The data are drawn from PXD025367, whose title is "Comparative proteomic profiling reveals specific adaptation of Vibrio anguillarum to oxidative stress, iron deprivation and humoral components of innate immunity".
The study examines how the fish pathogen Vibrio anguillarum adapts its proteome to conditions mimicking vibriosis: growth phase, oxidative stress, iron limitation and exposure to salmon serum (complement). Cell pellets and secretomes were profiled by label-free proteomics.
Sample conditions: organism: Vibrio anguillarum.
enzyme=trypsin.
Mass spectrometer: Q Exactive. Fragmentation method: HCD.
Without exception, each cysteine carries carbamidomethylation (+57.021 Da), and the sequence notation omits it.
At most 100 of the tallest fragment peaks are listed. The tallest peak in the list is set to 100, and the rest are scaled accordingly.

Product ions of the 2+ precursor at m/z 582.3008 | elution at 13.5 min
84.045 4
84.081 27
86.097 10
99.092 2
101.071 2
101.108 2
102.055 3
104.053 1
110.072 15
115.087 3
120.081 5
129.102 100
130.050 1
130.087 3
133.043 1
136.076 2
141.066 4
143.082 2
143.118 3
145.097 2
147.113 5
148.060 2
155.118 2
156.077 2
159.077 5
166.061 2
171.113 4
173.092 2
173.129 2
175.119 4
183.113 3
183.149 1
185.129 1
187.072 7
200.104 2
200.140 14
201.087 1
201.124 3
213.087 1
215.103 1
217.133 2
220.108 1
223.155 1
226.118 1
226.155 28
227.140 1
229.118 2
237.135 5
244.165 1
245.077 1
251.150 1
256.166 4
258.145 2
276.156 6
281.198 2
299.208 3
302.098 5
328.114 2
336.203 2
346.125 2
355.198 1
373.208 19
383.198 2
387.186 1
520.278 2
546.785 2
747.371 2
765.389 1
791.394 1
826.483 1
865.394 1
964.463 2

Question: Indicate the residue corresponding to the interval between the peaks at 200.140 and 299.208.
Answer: Spacing 99.068 -> valine (V), residue mass 99.068.

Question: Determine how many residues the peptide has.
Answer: The peptide is 10 residues long.

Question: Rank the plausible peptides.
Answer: AKVDETFPKQ(deam), probability 0.99

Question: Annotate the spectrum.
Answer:
84.05,imm. E-H2O
84.08,imm. K-NH3
101.11,imm. K
102.06,imm. E
120.08,imm. F
130.05,y1-H2O
148.06,y1
183.11,b2-NH3
200.14,b2
258.15,y2-H2O
276.16,y2
281.20,b3-H2O
299.21,b3
355.20,y3-H2O
373.21,y3
520.28,y4
546.79,y9++
791.39,b7
865.39,y7
964.46,y8